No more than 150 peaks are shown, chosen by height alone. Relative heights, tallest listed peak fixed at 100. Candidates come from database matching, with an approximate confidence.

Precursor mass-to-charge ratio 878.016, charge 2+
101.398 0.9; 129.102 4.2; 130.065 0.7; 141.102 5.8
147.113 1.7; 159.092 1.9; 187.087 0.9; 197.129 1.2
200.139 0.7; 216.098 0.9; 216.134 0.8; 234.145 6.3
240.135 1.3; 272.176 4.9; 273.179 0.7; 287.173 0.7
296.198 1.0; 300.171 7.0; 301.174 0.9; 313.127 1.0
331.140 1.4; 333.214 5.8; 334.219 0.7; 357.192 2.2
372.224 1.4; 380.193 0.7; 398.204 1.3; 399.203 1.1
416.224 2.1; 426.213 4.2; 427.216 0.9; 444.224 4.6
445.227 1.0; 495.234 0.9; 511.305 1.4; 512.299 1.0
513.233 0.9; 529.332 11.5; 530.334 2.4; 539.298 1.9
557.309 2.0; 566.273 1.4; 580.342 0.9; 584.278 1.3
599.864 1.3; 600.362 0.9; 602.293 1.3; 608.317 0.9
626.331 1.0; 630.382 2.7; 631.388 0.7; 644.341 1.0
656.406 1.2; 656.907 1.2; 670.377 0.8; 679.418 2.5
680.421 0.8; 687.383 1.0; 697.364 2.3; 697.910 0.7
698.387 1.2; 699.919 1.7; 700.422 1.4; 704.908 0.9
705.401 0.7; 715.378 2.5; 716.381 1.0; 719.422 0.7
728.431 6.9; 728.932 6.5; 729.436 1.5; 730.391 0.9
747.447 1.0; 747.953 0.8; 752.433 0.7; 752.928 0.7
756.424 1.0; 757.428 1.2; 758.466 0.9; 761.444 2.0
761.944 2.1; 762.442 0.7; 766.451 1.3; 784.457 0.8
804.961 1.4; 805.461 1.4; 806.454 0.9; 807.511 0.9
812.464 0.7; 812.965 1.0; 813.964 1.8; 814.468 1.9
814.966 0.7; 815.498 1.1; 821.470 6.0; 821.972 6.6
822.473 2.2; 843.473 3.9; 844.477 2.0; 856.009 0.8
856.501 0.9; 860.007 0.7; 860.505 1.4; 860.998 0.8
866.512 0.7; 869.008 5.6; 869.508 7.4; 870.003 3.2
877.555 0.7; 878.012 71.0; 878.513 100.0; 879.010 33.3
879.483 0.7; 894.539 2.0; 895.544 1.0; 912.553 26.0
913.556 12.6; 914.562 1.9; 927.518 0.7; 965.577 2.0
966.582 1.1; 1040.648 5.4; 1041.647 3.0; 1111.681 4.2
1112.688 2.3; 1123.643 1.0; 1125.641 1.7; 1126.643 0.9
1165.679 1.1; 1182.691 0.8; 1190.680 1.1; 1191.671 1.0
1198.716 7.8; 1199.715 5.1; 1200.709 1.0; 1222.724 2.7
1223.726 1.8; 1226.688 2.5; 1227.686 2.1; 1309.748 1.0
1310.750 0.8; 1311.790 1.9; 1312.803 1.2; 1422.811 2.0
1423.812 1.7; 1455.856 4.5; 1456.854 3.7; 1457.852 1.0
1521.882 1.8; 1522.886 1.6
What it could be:
  IWGSLSAKPGKTPVVSK 0.99
Elemental formula: C81H135N21O22; Matched intensity: 87%; Bonds covered: 14 of 16; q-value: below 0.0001; Precursor neutral mass: 1754.017 Da; Stretches of unproven order: G10-K11, P13-V14
Ion assignments:
129.10 y1-H2O
147.11 y1
159.09 immonium W
197.13 internal-PV
200.14 internal-AK
216.13 y2-H2O
234.15 y2
272.18 a2
273.18 a2 M+1
287.17 internal-SAK
296.20 internal-PVV
300.17 b2
301.17 b2 M+1
331.14 internal-WGS
333.21 y3
334.22 y3 M+1
357.19 b3
426.21 b4-H2O
427.22 b4-H2O M+1
444.22 b4
445.23 b4 M+1
529.33 y5
530.33 y5 M+1
539.30 b5-H2O
557.31 b5
580.34 internal-PGKTPV
599.86 y12++
600.36 y12++ M+1
626.33 b6-H2O
630.38 y6
631.39 y6 M+1
644.34 b6
656.41 y13++
656.91 y13++ M+1
687.38 a7
697.36 b7-H2O
699.92 y14++
700.42 y14++ M+1
715.38 b7
716.38 b7 M+1
719.42 y15-H2O++
728.43 y15++
728.93 y15++ M+1
729.44 y15++ M+2
752.43 b15-H2O++
752.93 b15-NH3++
761.44 b15++
761.94 b15++ M+1
762.44 b15++ M+2
804.96 b16++
805.46 b16++ M+1
812.46 y16-H2O++
812.97 y16-H2O++ M+1
815.50 y8
821.47 y16++
821.97 y16++ M+1
822.47 y16++ M+2
843.47 b8
844.48 b8 M+1
869.01 prec-H2O++
869.51 prec-H2O++ M+1
870.00 prec-H2O++ M+2
878.01 prec++
878.51 prec++ M+1
879.01 prec++ M+2
894.54 y9-H2O
895.54 y9-H2O M+1
912.55 y9
913.56 y9 M+1
914.56 y9 M+2
1040.65 y10
1041.65 y10 M+1
1111.68 y11
1112.69 y11 M+1
1125.64 b11
1126.64 b11 M+1
1198.72 y12
1199.72 y12 M+1
1200.71 y12 M+2
1226.69 b12
1227.69 b12 M+1
1311.79 y13
1312.80 y13 M+1
1422.81 b14
1423.81 b14 M+1
1455.86 y15
1456.85 y15 M+1
1457.85 y15 M+2
1521.88 b15
1522.89 b15 M+1

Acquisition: organism=Akkermansia muciniphila ATCC BAA-835. Conditions of this sample: strain: MucT (ATCC BAA-835); material: cells; medium: basal medium; treatment: vehicle control; time: 21 h. The enzyme used for digestion was trypsin. The instrument in this experiment was Orbitrap Exploris 480; ions were fragmented by HCD.